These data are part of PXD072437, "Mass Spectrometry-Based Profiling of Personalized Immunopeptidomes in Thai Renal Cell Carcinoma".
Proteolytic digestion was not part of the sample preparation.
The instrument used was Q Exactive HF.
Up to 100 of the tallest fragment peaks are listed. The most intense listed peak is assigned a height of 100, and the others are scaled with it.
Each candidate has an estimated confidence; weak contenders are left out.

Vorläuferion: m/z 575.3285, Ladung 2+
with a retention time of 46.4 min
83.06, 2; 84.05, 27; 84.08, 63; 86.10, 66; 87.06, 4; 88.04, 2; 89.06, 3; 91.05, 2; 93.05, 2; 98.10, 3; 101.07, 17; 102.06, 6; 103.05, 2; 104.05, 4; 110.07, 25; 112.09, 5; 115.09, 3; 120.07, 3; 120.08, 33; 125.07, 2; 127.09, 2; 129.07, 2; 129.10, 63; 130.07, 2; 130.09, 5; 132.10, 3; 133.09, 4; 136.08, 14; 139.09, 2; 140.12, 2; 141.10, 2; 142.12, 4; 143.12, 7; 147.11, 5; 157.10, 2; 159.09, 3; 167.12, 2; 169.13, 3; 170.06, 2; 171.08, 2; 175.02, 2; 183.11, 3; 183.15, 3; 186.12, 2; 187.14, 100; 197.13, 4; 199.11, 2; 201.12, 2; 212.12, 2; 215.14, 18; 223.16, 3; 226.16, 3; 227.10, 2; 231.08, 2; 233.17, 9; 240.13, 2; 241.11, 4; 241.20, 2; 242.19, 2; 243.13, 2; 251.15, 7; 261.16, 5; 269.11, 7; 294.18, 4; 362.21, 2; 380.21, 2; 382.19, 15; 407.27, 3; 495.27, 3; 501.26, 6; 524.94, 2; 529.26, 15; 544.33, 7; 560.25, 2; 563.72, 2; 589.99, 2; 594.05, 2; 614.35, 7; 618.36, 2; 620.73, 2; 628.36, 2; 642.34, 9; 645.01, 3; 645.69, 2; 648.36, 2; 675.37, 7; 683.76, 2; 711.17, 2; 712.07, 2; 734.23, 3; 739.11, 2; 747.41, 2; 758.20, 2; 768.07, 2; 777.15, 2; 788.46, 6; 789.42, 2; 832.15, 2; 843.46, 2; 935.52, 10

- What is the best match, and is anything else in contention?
  TIFIMHIFK
Confidence: high, 99%

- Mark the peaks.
  147.11 → y1+
294.18 → y2+
407.27 → y3+
544.33 → y4+
675.37 → y5+
788.46 → y6+
935.52 → y7+
215.14 → b2+
362.21 → b3+
129.10 → y1-H2O+
130.09 → y1-NH3+
197.13 → b2-H2O+
187.14 → a2+
223.16 → internal HI-CO
233.17 → internal IF-CO
241.11 → internal MH-CO
251.15 → internal HI
261.16 → internal IF
269.11 → internal MH
382.19 → internal IMH
495.27 → internal IMHI
529.26 → internal FIMH
84.08 → Imm-K-NH3
86.10 → Imm-L/I
104.05 → Imm-M
110.07 → Imm-H
120.08 → Imm-F

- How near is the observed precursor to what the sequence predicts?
  Error +0.7 ppm vs. calculated m/z 575.3281.

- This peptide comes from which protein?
  Signal peptide peptidase (HM13, Q8TCT9), residues 305 to 313.

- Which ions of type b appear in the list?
  b2 and b3.

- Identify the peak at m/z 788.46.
  m/z 788.46: y6+, the last 6 residues (IMHIFK), charge 1+.